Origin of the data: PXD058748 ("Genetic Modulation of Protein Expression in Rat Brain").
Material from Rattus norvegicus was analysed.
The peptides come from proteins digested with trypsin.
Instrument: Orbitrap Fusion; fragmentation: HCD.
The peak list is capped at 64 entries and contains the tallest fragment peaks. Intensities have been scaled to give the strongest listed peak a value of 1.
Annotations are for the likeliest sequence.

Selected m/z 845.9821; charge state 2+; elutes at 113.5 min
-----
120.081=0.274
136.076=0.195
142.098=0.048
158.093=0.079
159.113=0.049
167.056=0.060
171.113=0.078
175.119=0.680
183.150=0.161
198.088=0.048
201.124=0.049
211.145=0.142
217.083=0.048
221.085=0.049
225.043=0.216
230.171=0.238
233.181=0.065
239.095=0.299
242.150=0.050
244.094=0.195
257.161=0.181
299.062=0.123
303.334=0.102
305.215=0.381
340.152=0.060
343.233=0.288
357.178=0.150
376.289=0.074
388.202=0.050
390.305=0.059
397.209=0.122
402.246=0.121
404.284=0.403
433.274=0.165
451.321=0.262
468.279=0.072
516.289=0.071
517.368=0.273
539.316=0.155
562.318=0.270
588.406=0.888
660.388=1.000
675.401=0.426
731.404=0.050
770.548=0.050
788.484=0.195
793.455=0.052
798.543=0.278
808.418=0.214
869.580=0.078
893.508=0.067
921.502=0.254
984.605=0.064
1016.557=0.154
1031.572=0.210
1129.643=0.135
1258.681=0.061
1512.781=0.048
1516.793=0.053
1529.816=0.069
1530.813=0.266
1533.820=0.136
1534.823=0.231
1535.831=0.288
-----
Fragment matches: 158.09 [y1-NH3] | 175.12 [y1] | 257.16 [y2-NH3] | 305.22 [intact tag] | 357.18 [int(IQD)] | 388.20 [y3-NH3] | 433.27 [b1] | 562.32 [b2] | 660.39 [y6] | 675.40 [b3] | 788.48 [b4] | 1016.56 [y9] | 1031.57 [b6] | 1129.64 [y10] | 1258.68 [y11]
Rank 1: [TMTpro]-QEIIQDLAAMVR - near certain
PTMs: a TMTpro tag on the N-terminus; Explained intensity: 35%; Bonds covered: 6 of 11; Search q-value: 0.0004; Precursor neutral mass: 1689.950 Da; Residues whose order the peaks leave open: Q5-D6, L7-V11